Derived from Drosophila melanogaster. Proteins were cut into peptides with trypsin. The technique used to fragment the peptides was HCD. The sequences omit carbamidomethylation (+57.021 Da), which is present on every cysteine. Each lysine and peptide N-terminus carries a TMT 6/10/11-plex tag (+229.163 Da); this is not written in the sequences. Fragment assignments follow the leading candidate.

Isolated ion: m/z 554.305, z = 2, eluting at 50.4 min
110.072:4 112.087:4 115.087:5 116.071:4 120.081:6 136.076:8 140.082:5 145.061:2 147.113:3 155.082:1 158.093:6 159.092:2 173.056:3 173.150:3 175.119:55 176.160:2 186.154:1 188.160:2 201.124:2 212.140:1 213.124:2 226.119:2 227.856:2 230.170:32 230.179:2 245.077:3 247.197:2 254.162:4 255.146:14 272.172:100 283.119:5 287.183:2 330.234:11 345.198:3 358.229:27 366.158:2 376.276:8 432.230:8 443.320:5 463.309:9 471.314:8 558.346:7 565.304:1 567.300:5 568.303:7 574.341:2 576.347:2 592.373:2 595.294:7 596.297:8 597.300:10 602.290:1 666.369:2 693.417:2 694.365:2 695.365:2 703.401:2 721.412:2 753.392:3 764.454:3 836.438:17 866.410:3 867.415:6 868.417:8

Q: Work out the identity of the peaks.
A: 112.087 = R-NH3 immonium | 136.076 = Y immonium | 158.093 = y1-NH3 | 175.119 = y1 | 201.124 = int(IS) | 230.170 = whole tag | 254.162 = y2-H2O | 255.146 = y2-NH3 | 272.172 = y2 | 330.234 = a1 | 358.229 = b1 | 443.320 = a2 | 471.314 = b2 | 558.346 = b3 | 693.417 = a4 | 703.401 = b4-H2O | 721.412 = b4 | 836.438 = b5

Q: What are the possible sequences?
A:
1) QISYDPR | near certain

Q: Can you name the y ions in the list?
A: y1 and y2.